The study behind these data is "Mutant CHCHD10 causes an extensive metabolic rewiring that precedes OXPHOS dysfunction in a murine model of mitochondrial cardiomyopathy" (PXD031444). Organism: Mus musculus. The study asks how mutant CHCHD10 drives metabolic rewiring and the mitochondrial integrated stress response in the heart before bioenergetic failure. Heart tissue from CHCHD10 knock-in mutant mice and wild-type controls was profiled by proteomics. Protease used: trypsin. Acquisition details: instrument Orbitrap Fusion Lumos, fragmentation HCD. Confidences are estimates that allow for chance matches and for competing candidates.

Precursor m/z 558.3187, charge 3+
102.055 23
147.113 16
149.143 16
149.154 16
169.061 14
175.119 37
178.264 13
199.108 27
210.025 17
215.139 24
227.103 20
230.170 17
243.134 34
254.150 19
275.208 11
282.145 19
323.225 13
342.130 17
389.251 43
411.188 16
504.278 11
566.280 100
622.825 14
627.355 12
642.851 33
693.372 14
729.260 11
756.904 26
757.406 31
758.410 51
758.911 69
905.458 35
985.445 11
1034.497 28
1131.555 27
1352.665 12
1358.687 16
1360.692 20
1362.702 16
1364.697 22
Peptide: [TMTpro]-DK[TMTpro]TSEDTIR (99%)
PTMs: a TMTpro tag on the N-terminus and a TMTpro tag on K2
Formula: C58[13C]14H123N15[15N]4O25
Share of listed intensity explained: 18%
Cleavages seen: 5 of 8
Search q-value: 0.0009
Species: Mus musculus
Neutral mass: 1671.934 Da
Residues whose order the peaks leave open: K2-E5
Ions assigned: y(1)+ +R at 175.12, y(3)+ +TI at 389.25, y(4)+ +D at 504.28, y(8)++ at 627.36, b(6)++ at 642.85, b(7)++ +T at 693.37, imm. E at 102.06